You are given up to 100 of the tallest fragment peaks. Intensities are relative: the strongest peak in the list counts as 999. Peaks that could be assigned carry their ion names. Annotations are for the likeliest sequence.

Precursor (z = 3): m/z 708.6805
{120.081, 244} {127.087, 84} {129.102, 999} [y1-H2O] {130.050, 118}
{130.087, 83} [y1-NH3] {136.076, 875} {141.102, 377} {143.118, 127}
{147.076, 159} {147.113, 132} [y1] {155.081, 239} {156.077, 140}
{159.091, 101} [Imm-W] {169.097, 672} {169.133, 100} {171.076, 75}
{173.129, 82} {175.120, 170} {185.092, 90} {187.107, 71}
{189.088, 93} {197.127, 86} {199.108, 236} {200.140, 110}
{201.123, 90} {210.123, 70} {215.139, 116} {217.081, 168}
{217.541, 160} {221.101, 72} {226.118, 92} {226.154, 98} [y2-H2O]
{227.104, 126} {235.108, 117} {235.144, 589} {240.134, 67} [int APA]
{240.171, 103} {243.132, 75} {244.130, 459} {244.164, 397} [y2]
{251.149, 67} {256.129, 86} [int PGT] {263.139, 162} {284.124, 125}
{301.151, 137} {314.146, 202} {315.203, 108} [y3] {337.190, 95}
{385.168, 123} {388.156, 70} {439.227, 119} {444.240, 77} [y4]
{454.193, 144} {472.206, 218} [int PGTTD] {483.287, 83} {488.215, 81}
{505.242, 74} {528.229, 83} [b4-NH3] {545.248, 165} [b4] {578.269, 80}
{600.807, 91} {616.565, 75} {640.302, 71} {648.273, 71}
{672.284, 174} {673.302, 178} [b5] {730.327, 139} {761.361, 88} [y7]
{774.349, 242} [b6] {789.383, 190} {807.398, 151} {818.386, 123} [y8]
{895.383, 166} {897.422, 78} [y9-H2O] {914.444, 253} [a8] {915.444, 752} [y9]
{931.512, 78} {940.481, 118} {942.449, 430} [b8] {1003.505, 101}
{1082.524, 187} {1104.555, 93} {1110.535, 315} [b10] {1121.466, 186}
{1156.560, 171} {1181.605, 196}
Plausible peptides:
#1 SRWDQTPAPAVPGTTDEAPK | very strong, 99%
PTMs: none
Monoisotopic mass: 2123.0283 Da
Matched intensity: 33%
Bond coverage: 12 of 19
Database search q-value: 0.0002

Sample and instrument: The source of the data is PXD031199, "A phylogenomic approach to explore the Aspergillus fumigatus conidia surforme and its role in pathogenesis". Recorded for this sample: material: conidial surface peptides (trypsin shaving); medium: potato dextrose agar. Protease for the digest: trypsin. The spectra were recorded on Q Exactive HF.